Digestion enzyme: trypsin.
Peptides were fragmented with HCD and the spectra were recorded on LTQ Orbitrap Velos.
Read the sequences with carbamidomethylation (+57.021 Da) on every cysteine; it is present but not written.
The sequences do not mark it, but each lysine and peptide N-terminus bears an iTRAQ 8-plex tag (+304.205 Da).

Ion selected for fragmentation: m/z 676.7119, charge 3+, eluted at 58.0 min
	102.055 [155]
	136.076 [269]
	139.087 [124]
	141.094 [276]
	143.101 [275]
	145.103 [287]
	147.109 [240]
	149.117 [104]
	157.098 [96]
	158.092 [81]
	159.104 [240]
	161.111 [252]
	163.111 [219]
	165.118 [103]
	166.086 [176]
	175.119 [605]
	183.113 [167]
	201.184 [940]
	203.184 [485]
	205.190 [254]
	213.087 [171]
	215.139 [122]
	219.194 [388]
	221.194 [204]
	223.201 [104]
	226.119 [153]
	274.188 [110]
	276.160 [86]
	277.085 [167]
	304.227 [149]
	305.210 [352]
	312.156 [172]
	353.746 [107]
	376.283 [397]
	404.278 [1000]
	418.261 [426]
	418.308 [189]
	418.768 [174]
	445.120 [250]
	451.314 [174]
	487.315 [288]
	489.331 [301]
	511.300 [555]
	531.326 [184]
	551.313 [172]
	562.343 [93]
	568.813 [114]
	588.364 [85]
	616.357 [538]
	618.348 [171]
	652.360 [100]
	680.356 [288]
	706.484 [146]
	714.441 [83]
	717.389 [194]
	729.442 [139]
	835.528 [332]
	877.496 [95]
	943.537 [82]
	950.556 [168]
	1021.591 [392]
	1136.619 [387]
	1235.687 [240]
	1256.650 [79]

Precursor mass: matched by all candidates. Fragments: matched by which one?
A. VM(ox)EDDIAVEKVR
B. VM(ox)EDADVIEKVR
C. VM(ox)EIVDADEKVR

Option C, VM(ox)EIVDADEKVR. Per candidate, the matched b and y ions number 9 for A, 9 for B and 15 for C.

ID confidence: high
Annotation: 404.278 = b1, 175.119 = y1, 511.300 = y6++, 616.357 = b3-CH4SO, 376.283 = a1, 1021.591 = y6, 1136.619 = y7, 305.210 = intact tag, 835.528 = y4, 680.356 = b3, 487.315 = b2-CH4SO, 1235.687 = y8, 551.313 = b2, 618.348 = y8++, 950.556 = y5, 102.055 = imm. E, 706.484 = y3, 729.442 = b4-CH4SO, 568.813 = y7++, 274.188 = y2, 353.746 = y3++, 652.360 = a3, 943.537 = b6-CH4SO, 158.092 = y1-NH3